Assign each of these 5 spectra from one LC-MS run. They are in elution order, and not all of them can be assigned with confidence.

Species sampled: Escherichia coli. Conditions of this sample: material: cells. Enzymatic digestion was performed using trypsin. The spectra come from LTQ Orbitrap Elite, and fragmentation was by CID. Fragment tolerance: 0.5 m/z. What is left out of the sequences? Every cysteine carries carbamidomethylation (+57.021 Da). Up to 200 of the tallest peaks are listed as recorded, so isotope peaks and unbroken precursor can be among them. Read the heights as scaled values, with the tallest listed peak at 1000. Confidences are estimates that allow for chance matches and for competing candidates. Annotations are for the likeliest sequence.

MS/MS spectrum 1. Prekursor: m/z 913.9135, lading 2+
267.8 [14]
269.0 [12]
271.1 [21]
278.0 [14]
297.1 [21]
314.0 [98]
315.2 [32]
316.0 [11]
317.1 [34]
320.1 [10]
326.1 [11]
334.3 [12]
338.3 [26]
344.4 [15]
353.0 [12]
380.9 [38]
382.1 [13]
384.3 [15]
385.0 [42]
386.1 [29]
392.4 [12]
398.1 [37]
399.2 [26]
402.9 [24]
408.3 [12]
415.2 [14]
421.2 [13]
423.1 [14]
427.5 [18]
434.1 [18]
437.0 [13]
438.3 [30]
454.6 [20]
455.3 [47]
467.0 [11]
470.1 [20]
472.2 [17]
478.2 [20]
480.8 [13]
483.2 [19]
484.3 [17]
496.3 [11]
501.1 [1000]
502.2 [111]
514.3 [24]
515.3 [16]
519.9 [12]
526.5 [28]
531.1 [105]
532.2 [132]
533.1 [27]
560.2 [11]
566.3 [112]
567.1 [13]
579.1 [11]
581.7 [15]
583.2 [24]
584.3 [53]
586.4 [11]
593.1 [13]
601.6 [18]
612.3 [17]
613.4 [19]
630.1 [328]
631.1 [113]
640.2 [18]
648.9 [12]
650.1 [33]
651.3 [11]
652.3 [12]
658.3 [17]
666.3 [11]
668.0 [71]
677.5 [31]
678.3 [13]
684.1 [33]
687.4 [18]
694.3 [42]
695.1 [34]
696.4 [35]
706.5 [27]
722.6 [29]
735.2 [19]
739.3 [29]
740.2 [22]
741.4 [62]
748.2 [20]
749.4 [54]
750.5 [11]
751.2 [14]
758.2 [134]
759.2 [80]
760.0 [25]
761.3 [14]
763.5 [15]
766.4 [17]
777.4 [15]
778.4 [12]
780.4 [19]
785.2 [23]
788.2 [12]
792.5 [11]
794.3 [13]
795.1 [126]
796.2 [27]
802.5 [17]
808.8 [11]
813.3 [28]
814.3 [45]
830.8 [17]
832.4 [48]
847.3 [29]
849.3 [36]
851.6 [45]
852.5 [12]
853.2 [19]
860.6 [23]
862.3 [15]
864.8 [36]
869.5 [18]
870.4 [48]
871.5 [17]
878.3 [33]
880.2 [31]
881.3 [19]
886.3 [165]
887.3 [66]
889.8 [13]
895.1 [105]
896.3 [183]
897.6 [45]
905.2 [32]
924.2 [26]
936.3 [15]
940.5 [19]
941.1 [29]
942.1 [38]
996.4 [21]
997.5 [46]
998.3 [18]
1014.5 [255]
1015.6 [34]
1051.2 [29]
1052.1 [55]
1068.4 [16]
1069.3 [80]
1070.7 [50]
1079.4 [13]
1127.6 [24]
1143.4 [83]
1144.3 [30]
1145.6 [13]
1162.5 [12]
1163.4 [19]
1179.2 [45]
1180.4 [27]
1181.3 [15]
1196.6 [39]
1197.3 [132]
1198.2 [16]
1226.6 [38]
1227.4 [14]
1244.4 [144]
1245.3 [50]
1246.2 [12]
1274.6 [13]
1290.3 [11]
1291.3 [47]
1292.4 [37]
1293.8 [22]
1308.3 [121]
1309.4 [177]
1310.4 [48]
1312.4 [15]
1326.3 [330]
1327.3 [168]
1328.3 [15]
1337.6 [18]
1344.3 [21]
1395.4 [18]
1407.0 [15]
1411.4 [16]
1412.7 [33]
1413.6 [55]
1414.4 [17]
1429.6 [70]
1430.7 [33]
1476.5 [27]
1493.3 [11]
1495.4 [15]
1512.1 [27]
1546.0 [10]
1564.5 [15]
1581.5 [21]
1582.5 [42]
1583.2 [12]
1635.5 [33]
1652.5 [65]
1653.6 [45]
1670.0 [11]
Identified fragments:
501.1 → y5
1326.3 → b11
630.1 → y6
1014.5 → y9
1309.4 → b11-NH3
1327.3 → b11 isotope
886.3 → y8
1244.4 → y11
758.2 → y7
1197.3 → b10
795.1 → b7-H2O
1308.3 → b11-H2O
631.1 → y6 isotope
502.2 → y5 isotope
1143.4 → y10
1069.3 → b9
759.2 → y7 isotope
887.3 → y8 isotope
1652.5 → b15
1245.3 → y11 isotope
1310.4 → b11-NH3 isotope
1653.6 → b15 isotope
380.9 → b3-NH3
398.1 → b3
1015.6 → y9 isotope
317.1 → y3
1635.5 → b15-NH3
684.1 → b6
1144.3 → y10 isotope
813.3 → b7
924.2 → b8-NH3
583.2 → b5
785.2 → a7
1581.5 → b14
996.4 → y9-H2O
1198.2 → b10 isotope
382.1 → b3-NH3 isotope
Likeliest peptide: N[-17.0265]NWGQTEQQQEPSAAR
P(correct): 35%
Competing matches: NN[-17.0265]WGQTEQQQEPSAAR (prob. 35%)
The peaks do not settle the modification site.

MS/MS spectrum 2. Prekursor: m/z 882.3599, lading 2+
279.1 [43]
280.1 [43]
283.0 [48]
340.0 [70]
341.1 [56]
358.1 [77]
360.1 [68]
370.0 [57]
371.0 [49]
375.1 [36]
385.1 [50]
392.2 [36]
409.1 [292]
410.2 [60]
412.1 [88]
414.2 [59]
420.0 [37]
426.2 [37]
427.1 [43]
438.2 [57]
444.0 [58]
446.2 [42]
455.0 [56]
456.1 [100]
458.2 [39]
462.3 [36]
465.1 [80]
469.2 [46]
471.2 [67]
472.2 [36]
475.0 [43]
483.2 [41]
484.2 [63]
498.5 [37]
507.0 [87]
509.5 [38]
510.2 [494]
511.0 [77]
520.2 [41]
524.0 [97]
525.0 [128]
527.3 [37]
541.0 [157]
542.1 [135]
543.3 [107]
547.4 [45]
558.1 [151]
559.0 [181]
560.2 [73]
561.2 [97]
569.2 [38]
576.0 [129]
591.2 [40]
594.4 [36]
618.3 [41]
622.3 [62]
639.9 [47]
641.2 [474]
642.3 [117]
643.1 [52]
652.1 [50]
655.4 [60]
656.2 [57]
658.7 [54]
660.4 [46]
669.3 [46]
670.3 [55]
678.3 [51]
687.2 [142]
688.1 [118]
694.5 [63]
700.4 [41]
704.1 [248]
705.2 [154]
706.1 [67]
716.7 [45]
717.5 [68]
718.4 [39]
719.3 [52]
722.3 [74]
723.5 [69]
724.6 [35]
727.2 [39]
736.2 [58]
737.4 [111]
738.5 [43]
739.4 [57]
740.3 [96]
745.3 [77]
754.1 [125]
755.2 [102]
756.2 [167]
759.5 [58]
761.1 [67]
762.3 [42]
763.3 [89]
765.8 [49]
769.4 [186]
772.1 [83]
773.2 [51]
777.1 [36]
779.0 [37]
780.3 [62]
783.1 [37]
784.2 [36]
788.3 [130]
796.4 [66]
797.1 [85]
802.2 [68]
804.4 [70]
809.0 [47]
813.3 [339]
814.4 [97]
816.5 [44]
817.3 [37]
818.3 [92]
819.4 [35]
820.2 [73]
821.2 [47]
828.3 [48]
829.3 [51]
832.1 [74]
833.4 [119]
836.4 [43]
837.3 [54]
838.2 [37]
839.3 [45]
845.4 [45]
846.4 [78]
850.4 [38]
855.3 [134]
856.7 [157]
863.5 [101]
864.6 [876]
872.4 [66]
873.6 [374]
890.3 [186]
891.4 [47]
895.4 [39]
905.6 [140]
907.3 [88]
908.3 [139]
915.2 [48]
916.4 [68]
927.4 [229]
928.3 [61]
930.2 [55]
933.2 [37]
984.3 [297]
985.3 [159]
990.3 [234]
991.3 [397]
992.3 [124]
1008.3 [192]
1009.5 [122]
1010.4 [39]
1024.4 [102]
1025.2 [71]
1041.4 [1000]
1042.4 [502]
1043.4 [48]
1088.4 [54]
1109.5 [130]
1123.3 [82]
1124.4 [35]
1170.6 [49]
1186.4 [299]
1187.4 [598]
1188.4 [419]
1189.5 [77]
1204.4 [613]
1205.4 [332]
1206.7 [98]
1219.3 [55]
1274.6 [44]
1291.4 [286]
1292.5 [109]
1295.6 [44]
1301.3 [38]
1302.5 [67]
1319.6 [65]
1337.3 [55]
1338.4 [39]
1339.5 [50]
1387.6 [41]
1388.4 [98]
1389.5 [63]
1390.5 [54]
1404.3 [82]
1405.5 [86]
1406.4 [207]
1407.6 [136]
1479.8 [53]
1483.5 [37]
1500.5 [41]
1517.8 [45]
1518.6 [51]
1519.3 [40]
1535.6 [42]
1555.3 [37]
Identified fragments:
1041.4 → y10
1204.4 → y11
1187.4 → y11-NH3
1042.4 → y10 isotope
510.2 → y4
641.2 → y5
1188.4 → y11-NH3 isotope
873.6 → parent-H2O++
813.3 → y7
1205.4 → y11 isotope
1186.4 → y11-H2O
984.3 → y9
409.1 → y3
1291.4 → y12
990.3 → b11-H2O
927.4 → y8
1008.3 → b11
756.2 → y6
985.3 → y9 isotope
1009.5 → b11 isotope
642.3 → y5 isotope
1292.5 → y12 isotope
456.1 → b5-NH3
814.4 → y7 isotope
1405.5 → y13
1123.3 → b12
511.0 → y4 isotope
928.3 → y8 isotope
410.2 → y3 isotope
1337.3 → b14-H2O
1500.5 → b15-H2O
933.2 → b10-H2O
1124.4 → b12 isotope
Likeliest peptide: GN[+0.9840]GENSYGGNGDMTYAR
P(correct): 55%
Competing matches: GNGEN[+0.9840]SYGGNGDMTYAR (prob. 30%)
The peaks do not settle the modification site.

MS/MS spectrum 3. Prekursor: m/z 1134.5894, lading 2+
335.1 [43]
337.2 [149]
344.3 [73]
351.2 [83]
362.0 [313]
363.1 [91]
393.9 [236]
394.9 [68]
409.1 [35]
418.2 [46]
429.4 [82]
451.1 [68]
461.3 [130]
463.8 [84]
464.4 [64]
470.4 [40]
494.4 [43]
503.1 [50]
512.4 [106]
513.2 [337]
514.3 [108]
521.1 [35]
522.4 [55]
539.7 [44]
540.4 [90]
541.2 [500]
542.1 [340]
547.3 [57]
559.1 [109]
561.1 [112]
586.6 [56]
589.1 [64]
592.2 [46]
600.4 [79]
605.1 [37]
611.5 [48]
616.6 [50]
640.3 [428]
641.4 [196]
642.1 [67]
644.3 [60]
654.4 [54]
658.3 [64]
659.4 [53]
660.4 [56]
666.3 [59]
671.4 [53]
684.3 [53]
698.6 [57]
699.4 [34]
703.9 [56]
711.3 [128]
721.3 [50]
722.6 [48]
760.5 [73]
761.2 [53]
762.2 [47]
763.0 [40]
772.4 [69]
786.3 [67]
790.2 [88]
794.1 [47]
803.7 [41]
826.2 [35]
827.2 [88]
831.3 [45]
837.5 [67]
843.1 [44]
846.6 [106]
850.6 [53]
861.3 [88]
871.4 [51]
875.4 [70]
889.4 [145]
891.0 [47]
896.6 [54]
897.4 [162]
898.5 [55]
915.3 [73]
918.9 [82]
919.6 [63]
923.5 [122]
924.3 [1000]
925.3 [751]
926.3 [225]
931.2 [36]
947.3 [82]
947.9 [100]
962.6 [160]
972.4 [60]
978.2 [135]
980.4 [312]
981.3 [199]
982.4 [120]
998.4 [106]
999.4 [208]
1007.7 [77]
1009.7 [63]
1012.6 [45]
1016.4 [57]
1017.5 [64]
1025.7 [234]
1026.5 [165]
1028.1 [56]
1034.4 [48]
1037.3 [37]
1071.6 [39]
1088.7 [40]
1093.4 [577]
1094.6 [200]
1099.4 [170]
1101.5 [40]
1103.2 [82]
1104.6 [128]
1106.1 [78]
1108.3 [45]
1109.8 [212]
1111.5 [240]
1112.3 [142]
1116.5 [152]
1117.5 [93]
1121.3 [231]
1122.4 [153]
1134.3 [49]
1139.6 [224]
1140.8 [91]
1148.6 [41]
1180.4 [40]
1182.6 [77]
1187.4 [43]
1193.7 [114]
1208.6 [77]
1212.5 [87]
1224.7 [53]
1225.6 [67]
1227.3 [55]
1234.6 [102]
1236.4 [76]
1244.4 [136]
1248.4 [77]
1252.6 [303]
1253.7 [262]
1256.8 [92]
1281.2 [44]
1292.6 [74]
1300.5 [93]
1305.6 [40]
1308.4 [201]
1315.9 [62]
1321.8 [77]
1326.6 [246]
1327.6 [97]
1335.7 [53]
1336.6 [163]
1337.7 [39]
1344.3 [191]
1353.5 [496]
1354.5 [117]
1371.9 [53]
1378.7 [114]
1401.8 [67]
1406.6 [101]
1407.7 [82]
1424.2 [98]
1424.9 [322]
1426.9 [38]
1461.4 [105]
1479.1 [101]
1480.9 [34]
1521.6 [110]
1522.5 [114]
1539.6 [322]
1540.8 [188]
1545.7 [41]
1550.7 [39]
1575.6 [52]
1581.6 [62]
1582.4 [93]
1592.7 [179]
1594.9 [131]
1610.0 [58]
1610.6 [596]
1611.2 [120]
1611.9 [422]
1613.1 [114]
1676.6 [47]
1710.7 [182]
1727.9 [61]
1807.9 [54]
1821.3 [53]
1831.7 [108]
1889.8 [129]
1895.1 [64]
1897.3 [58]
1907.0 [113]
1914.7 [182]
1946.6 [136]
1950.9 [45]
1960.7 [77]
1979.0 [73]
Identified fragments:
924.3 → y10
925.3 → y10 isotope
1610.6 → y17
541.2 → b5-H2O
1353.5 → y14
640.3 → b6-H2O
513.2 → y11++
1424.9 → y15
1539.6 → y16
362.0 → y4
1252.6 → y13
1253.7 → y13 isotope
1111.5 → b11-H2O
393.9 → b4-H2O
1139.6 → y12
999.4 → b10-NH3
641.4 → b6-H2O isotope
1344.3 → b13
1540.8 → y16 isotope
1592.7 → y17-H2O
1336.6 → y14-NH3
461.3 → y5
1889.8 → b19-NH3
711.3 → b7-H2O
1354.5 → y14 isotope
1521.6 → b15-NH3 or y16-H2O
559.1 → b5
998.4 → b10-H2O
1234.6 → y13-H2O
1406.6 → y15-H2O
363.1 → y4 isotope
827.2 → y9 or b8-NH3
1407.7 → y15-H2O isotope
1960.7 → b20-NH3
915.3 → b9
658.3 → b6
1016.4 → b10
1807.9 → b18
1676.6 → b17-H2O
1337.7 → y14-NH3 isotope
826.2 → b8-H2O
Likeliest peptide: EPQGFVADATINTPN[-17.0265]GVLVASGK
P(correct): 55%

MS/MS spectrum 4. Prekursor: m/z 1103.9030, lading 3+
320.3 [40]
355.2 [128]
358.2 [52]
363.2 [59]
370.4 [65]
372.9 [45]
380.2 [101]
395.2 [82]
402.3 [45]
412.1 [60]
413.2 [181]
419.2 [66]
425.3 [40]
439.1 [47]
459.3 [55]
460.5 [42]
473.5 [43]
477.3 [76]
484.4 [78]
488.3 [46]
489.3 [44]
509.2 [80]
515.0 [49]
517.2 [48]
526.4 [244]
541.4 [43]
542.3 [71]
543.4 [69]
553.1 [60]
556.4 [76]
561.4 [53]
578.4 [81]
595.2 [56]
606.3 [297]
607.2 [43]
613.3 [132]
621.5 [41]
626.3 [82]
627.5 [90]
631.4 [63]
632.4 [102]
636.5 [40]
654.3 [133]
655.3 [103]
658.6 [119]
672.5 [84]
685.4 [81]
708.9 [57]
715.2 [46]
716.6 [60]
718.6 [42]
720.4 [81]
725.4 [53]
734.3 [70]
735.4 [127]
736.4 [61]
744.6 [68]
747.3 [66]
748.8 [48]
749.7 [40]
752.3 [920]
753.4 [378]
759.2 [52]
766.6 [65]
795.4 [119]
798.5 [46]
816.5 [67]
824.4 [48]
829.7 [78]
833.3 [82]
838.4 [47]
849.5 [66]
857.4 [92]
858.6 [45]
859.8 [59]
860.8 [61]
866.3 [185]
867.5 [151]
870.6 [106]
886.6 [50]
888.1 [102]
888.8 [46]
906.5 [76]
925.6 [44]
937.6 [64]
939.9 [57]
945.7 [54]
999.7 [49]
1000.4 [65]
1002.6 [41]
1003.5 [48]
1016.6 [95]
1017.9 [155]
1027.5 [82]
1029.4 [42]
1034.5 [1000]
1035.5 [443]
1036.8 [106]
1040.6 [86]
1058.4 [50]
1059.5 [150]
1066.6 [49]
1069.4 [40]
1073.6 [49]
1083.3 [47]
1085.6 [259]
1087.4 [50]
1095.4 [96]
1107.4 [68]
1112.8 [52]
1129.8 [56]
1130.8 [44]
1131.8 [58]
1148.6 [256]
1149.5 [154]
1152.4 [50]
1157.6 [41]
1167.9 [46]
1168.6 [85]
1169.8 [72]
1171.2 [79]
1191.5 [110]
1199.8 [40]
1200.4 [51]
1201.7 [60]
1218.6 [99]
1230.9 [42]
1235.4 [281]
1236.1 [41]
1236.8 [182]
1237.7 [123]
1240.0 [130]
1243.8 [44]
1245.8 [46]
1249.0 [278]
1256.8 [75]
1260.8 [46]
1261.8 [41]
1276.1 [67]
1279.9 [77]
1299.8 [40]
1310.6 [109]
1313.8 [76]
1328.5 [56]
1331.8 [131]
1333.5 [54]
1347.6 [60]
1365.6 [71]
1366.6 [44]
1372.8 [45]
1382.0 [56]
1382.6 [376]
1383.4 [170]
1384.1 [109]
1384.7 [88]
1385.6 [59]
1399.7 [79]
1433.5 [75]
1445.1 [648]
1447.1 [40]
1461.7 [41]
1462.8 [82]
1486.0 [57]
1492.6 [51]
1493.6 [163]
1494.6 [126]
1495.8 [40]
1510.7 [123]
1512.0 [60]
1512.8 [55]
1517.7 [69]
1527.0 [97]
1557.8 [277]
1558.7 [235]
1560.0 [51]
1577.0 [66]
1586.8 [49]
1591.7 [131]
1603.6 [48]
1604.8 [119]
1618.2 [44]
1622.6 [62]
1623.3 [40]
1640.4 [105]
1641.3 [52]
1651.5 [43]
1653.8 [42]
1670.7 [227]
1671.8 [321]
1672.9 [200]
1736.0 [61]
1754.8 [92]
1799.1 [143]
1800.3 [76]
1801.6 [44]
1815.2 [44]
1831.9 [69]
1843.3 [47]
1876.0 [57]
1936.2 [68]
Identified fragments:
1034.5 → y9
752.3 → y6
1035.5 → y9 isotope
753.4 → y6 isotope
1382.6 → y12
1235.4 → y11
1557.8 → b14
1148.6 → y10
526.4 → y4
1558.7 → b14 isotope
866.3 → y7
413.2 → y3
1383.4 → b25-H2O++
1493.6 → y13-NH3
1149.5 → y10 isotope
1799.1 → b16
613.3 → b6
1331.8 → b12
735.4 → y6-NH3
1494.6 → y13-NH3 isotope
1510.7 → y13
1384.1 → y24++
870.6 → y22+++
1218.6 → y11-NH3
1040.6 → b10
1168.6 → b11
395.2 → y3-H2O
542.3 → b5
736.4 → y6-NH3 isotope
Likeliest peptide: AEEIVASNPEKYLLLQQFSNPANPEIHEK at M+1
P(correct): 60%
Competing matches: AEEIVASNPEKYLLLQ[+0.9840]QFSNPANPEIHEK (prob. 10%); AEEIVASNPEKYLLLQQFSN[+0.9840]PANPEIHEK (prob. 5%); AEEIVASNPEKYLLLQQ[+0.9840]FSNPANPEIHEK (prob. 5%)

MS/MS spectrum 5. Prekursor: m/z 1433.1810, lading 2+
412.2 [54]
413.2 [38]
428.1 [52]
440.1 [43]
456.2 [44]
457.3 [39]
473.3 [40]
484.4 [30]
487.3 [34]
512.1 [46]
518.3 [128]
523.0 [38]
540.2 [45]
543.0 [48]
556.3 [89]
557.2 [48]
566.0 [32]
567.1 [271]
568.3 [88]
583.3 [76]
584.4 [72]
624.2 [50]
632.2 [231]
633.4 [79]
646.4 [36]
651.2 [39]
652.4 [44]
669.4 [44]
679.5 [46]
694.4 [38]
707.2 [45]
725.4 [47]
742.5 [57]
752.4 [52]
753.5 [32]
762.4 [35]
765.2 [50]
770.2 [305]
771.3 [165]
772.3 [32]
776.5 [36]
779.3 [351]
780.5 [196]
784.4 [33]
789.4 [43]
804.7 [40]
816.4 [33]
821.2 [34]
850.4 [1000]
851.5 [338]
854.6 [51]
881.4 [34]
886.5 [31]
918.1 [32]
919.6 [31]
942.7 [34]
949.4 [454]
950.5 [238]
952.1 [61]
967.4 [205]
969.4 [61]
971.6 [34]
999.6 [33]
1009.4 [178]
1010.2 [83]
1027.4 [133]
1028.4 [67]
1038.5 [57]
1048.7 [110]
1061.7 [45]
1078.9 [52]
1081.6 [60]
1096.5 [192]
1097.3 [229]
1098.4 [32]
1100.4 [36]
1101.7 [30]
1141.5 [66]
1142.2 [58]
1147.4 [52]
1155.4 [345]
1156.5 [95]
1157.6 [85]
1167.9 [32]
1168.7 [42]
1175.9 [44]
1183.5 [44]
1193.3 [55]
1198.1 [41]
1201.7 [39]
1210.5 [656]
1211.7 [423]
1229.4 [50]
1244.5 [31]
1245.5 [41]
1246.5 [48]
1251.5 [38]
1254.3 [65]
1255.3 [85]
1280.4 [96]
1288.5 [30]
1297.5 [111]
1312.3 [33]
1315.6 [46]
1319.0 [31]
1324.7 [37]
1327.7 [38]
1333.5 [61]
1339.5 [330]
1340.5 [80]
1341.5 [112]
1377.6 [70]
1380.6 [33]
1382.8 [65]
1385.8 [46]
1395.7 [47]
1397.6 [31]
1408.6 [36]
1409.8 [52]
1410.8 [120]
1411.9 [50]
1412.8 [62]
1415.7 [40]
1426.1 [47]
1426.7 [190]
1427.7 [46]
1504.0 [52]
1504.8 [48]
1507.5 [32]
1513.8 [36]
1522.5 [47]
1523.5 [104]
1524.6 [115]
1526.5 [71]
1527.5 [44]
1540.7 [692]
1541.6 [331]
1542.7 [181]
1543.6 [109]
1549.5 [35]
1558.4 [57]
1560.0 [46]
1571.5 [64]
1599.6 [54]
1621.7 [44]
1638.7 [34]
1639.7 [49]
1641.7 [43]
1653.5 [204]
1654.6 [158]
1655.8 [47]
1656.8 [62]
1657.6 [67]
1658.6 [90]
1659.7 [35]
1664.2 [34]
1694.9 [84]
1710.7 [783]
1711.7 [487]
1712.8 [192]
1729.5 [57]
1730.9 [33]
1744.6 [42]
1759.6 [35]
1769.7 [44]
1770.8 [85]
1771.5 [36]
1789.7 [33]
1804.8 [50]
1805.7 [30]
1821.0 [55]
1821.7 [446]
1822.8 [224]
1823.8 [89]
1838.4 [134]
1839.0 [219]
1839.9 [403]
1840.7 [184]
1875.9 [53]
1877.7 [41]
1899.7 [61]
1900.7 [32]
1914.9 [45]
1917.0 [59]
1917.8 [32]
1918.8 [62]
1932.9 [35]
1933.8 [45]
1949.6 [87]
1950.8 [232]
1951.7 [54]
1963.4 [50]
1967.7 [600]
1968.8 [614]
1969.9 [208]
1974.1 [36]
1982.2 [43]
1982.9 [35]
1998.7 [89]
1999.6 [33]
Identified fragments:
850.4 → y7
1710.7 → y15
1540.7 → y13
1210.5 → y10
1968.8 → y17 isotope
1967.7 → y17
1711.7 → y15 isotope
949.4 → y8
779.3 → y6
1155.4 → b9
851.5 → y7 isotope
1541.6 → y13 isotope
1339.5 → y11
770.2 → b6
567.1 → b5-NH3
950.5 → y8 isotope
1950.8 → y17-NH3
632.2 → y5
780.5 → y6 isotope
1096.5 → y9
1426.7 → y12
1009.4 → b8-H2O
771.3 → b6 isotope
1027.4 → b8
518.3 → y4
1297.5 → a11
1048.7 → y18++
1156.5 → b9 isotope
1998.7 → b17-NH3
568.3 → b5-NH3 isotope
1340.5 → y11 isotope
633.4 → y5 isotope
1526.5 → b13
1028.4 → b8 isotope
1899.7 → b16-NH3
1951.7 → y17-NH3 isotope
428.1 → a4
1427.7 → y12 isotope
1769.7 → b15
1527.5 → b13 isotope
1408.6 → y12-H2O
1999.6 → b17-NH3 isotope
1900.7 → b16-NH3 isotope
Likeliest peptide: CTN[-17.0265]PQWKEQGLNSENFVAFNLTER
P(correct): 65%
Competing matches: CTNPQ[-17.0265]WKEQGLNSENFVAFNLTER (prob. 5%)
The peaks do not settle the modification site.